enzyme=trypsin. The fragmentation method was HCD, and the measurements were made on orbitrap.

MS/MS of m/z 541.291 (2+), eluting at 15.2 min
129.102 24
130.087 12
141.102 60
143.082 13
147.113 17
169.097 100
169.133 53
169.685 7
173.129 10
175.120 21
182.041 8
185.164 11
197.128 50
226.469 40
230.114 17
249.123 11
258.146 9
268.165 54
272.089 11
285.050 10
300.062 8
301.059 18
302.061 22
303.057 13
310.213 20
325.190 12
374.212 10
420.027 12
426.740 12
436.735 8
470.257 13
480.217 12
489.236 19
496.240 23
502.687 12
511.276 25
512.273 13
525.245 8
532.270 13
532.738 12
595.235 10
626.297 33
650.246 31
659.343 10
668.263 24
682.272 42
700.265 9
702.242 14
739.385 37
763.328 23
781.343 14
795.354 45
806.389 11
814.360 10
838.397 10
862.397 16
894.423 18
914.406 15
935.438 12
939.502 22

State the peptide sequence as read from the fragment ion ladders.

With m/z 541.291 and charge 2+, the precursor has a neutral mass of 1080.567 Da.

y fragments, read from the C-terminus, starting with one water and one proton (19.018):
y1 175.120: +156.102 = R
y3 374.212: +199.092 = possibly A + Q
y4 511.276: +137.064 = H
y5 626.297: +115.021 = D
y6 739.385: +113.088 = L/I
y8 939.502: +200.117 = possibly L/I + S, or T + V
Subtract the last y ion from the whole peptide (MH+): 142.07 = maybe A + A

b series, N-terminal residue first, counted from a proton (1.007):
b2 143.082: +142.075 = maybe A + A
b3 230.114: +87.032 = S

Across the two ladders, b 230.114 to the complement of y 739.385: 113.08 = L/I

From these steps alone: {142.075}SLLDH{199.092}R. L is written for L/I.

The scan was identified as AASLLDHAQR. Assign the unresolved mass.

- AA: calculated 142.074, observed 142.075
- AQ: calculated 199.096, observed 199.092
Peptide mass: 1080.568 Da (calculated).

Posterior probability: 99%
Peak labels: 175.120 (y1), 374.212 (y3), 511.276 (y4), 626.297 (y5), 739.385 (y6), 426.740 (y7++), 939.502 (y8), 470.257 (y8++), 143.082 (b2), 230.114 (b3), 325.190 (b4-H2O)